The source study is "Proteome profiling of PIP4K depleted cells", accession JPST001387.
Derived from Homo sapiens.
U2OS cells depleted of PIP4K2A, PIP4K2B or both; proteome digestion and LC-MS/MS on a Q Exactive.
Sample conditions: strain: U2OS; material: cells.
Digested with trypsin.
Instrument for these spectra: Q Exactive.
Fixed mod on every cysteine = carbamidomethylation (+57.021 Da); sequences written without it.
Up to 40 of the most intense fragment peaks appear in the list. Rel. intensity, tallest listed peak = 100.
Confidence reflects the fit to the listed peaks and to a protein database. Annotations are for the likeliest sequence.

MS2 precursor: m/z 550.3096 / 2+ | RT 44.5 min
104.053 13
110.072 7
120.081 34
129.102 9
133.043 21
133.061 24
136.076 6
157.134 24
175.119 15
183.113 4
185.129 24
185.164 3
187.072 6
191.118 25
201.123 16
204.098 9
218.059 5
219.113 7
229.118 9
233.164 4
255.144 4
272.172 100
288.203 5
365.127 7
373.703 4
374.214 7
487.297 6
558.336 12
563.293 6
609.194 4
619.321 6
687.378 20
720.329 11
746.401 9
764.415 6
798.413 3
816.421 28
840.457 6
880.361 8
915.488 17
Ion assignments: a2 (157.134); y1 (175.119); b2 (185.129); y3 (374.214); y4 (487.297); y5 (558.336); y6 (687.378); y7-H2O (798.413); y7 (816.421); y8 (915.488)
Ranked matches:
#1 ALVEEALAQR	99%
Modified residues: none
Monoisotopic mass: 1098.6033 Da
Mass error: +1.2 ppm
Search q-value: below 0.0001
Measured neutral mass: 1098.605 Da